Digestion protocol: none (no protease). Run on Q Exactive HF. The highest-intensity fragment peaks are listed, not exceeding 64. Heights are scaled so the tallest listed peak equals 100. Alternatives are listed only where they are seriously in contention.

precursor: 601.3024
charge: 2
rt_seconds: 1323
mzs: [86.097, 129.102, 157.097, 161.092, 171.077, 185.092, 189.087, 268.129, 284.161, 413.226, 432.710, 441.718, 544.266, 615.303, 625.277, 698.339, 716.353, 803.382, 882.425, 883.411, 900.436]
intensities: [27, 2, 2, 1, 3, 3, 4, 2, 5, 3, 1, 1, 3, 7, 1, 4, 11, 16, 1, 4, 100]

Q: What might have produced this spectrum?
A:
  STIPSTAMHTR | 99%

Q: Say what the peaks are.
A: {"86.097": "imm L/I", "157.097": "int PS-CO", "161.092": "a2+", "171.077": "b2-H2O+", "185.092": "int PS", "189.087": "b2+", "284.161": "b3-H2O+", "413.226": "y3+", "441.718": "y8-H2O++", "544.266": "y4+", "615.303": "y5+", "625.277": "int PSTAMH", "698.339": "y6-H2O+", "716.353": "y6+", "803.382": "y7+", "882.425": "y8-H2O+", "883.411": "y8-NH3+", "900.436": "y8+"}

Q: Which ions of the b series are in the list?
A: b2.

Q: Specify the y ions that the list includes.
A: y3, y4, y5, y6, y7 and y8.

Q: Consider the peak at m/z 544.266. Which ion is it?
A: The ion y4+ gives the peak at m/z 544.266; it corresponds to the last 4 residues (MHTR), charge 1+.

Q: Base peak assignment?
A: m/z 900.436 is due to y8+, that is, the last 8 residues (PSTAMHTR), charge 1+.